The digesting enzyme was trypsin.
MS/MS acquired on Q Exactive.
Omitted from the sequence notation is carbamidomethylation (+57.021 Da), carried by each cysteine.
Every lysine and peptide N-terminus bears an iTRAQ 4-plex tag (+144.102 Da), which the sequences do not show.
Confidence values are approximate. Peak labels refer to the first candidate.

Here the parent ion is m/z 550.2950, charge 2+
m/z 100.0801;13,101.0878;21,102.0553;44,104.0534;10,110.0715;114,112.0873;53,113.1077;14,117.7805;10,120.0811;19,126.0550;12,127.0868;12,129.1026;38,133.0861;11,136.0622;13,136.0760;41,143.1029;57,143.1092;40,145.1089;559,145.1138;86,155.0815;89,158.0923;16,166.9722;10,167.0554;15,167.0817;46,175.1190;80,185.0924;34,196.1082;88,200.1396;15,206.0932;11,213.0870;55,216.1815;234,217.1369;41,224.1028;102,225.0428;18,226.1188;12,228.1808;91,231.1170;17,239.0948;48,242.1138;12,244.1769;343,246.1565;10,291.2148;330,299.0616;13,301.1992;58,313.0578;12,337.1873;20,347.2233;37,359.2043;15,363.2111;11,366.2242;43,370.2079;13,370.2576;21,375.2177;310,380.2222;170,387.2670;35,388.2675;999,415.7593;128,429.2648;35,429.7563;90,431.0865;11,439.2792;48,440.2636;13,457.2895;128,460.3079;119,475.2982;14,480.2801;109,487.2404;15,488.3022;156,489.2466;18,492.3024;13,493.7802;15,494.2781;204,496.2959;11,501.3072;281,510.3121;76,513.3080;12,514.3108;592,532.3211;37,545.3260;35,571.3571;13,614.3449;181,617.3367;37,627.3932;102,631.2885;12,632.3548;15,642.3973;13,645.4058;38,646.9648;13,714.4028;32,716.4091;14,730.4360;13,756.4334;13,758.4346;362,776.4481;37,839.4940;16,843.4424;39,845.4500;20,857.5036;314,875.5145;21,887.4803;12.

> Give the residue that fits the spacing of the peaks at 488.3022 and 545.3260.
Peak-to-peak difference 57.0238; matches glycine (G), residue mass 57.0215.

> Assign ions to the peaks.
  291.2148 y1 +K
  388.2675 y2 +P
  244.1769 b1 +V
  375.2177 b2 +M
  488.3022 b3 +I
  545.3260 b4 +G
  370.2576 y2-H2O
  457.2895 y3-H3PO4
  514.3108 y4-H3PO4
  627.3932 y5-H3PO4
  758.4346 y6-H3PO4
  614.3449 b5-H3PO4
  216.1815 a1
  347.2233 a2
  460.3079 a3
  501.3072 p-H3PO4 2+
  104.0534 immonium M
  145.1089 intact tag

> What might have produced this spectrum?
VMIGS(+79.97)PK
Conf.: almost certain
Could also be: none close

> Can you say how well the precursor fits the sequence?
Error in ppm: +0.2 (calculated m/z 550.2949).

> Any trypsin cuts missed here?
No missed cleavages.